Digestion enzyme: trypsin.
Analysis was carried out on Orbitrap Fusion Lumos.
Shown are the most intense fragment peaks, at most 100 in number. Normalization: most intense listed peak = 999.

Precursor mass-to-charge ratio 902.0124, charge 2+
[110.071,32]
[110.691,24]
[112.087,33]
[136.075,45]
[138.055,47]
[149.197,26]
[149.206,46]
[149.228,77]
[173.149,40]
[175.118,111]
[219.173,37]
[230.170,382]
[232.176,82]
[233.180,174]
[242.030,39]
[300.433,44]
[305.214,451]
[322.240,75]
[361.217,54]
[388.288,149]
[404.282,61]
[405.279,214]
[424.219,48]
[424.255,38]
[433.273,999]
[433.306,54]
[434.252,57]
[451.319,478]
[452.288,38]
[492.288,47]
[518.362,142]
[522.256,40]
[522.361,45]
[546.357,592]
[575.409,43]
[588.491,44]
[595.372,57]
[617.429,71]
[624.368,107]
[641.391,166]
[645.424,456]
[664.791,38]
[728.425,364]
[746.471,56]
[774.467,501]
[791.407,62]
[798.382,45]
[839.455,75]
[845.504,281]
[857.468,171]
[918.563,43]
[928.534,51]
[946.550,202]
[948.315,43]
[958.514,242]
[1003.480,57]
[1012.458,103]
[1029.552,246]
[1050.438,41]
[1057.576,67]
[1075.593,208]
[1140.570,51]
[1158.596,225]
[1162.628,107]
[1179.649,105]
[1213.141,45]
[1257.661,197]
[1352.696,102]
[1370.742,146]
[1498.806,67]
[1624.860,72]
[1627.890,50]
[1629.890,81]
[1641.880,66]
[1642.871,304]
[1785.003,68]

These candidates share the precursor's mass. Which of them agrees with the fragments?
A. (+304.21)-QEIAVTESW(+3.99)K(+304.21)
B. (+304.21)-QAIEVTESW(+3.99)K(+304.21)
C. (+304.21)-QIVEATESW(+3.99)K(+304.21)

C
b and y ions that find a matching peak: 13 for A, 13 for B and 18 for C.

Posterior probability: 0.90
Fragment annotation:
mz,ion
451.319,y1+
641.391,y2+
728.425,y3+
857.468,y4+
958.514,y5+
1029.552,y6+
1158.596,y7+
1257.661,y8+
1370.742,y9+
433.273,b1+
546.357,b2+
645.424,b3+
774.467,b4+
845.504,b5+
946.550,b6+
1075.593,b7+
1162.628,b8+
1352.696,b9+
433.306,y1-H2O+
624.368,y2-NH3+
839.455,y4-H2O+
928.534,b6-H2O+
1057.576,b7-H2O+
405.279,a1+
518.362,a2+
617.429,a3+
746.471,a4+
305.214,whole tag